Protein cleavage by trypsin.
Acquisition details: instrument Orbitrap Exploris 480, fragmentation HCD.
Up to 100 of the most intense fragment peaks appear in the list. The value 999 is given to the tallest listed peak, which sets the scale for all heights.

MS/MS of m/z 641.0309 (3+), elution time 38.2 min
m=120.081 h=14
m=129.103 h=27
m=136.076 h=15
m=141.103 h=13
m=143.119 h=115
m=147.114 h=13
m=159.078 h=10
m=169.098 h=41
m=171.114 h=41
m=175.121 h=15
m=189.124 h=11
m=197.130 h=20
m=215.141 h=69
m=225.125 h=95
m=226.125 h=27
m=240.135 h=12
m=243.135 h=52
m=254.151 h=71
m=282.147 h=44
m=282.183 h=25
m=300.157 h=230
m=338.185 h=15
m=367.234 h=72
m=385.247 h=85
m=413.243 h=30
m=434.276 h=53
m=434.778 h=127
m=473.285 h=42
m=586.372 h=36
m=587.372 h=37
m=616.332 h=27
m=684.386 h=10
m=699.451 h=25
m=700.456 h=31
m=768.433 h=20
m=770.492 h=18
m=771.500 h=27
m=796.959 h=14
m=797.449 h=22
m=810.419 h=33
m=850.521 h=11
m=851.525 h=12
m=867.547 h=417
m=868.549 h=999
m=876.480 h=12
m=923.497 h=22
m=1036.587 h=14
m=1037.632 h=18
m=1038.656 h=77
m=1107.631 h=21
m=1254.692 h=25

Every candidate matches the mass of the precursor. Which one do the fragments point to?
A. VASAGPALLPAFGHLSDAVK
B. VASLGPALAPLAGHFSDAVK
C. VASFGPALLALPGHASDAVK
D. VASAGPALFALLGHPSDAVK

Choice D, VASAGPALFALLGHPSDAVK.

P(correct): 99%
Peak labels: 300.157: y6-NH3++; 143.119: a2; 171.114: b2; 810.419: y8; 129.103: y1-H2O; 616.332: y6; 1254.692: y12; 923.497: y9; 1107.631: y11; 768.433: y15++; 120.081: F immonium; 1036.587: y10; 796.959: y16++; 147.114: y1; 240.135: b3-H2O; 684.386: y13++